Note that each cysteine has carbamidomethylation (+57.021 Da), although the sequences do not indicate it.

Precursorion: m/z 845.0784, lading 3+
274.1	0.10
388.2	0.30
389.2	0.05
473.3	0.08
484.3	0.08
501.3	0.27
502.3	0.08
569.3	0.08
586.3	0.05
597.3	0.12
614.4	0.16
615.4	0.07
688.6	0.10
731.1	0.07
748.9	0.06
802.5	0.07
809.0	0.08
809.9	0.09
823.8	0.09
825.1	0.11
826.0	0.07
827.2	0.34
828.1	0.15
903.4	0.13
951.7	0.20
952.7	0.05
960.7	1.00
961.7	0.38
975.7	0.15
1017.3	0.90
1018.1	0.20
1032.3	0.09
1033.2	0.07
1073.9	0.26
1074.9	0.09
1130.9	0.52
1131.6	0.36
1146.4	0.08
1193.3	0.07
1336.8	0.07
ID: CLNLIS[Formyl]DSNINNSSVAEKEEIR
Match probability: 30%
Runners-up: CLNLISDS[Formyl]NINNSSVAEKEEIR (prob. 5%); other (prob. 65%)
Peaks accounted for for the leading candidate:
274.1  b2+
388.2  b3+
389.2  b3+ 13C
473.3  a4+
484.3  b4-NH3+
501.3  b4+
502.3  b4+ 13C
586.3  a5+
597.3  b5-NH3+
614.4  b5+
615.4  b5+ 13C
688.6  y12++
903.4  y16++ or a8+
951.7  y17-H2O++
960.7  y17++
1017.3  y18++
1073.9  y19++
1130.9  y20++

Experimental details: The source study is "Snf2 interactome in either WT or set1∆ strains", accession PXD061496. Species: Saccharomyces cerevisiae. Sample details: material: Snf2-GFP affinity purification; extract: GFP nanobody pull-down, in-gel trypsin digest. Protease used: trypsin. Spectrometer: Orbitrap Fusion. Expect fragment mass errors of up to 0.5 m/z.